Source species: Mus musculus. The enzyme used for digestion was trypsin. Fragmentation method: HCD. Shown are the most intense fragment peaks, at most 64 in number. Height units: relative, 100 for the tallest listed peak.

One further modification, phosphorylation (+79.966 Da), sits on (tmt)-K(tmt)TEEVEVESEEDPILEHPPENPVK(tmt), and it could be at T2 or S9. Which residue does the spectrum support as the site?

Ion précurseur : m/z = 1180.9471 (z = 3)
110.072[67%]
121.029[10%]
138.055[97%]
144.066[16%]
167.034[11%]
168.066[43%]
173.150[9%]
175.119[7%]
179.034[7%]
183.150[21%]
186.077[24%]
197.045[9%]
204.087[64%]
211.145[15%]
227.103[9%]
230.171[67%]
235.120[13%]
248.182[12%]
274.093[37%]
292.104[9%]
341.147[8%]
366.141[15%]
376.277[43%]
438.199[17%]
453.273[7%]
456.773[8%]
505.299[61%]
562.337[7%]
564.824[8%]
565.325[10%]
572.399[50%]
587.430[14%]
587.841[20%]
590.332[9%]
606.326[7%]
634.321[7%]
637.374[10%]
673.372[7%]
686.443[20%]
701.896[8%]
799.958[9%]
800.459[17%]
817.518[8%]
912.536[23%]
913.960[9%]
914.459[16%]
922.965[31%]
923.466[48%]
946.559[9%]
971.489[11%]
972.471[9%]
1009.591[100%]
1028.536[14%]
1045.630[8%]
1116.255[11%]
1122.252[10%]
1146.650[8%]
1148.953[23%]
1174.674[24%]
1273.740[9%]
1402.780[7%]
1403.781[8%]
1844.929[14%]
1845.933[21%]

The peptide is (tmt)-K(tmt)TEEVEVES(ph)EEDPILEHPPENPVK(tmt); the site is S9. b_6^2 at 587.841, b_7^2 at 637.374 and b_6 at 1174.674: consistent with S9, not with T2.

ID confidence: 0.99
Annotation:
imm H 110.072
internal-PI-CO 183.150
internal-PI 211.145
internal-PE 227.103
intact tag 230.171
internal-HP 235.120
internal-PEN 341.147
y_1 376.277
internal-PPEN 438.199
internal-PILE 453.273
y_6^2 456.773
y_7^2 505.299
y_8-H2O^2 564.824
y_8-H2O^2+i 565.325
y_3 572.399
b_1 587.430
b_6^2 587.841
internal-PILEH 590.332
internal-PPENPV 634.321
b_7^2 637.374
y_4 686.443
b_8^2 701.896
y_12^2 799.958
y_12^2+i 800.459
b_3 817.518
y_6 912.536
b_12-H3PO4^2 922.965
b_12-H3PO4^2+i 923.466
b_4 946.559
b_13-H3PO4^2 971.489
y_7 1009.591
b_5 1045.630
y_8 1146.650
b_6 1174.674
b_7 1273.740
b_8 1402.780
b_8+i 1403.781
b_12-H3PO4 1844.929
b_12-H3PO4+i 1845.933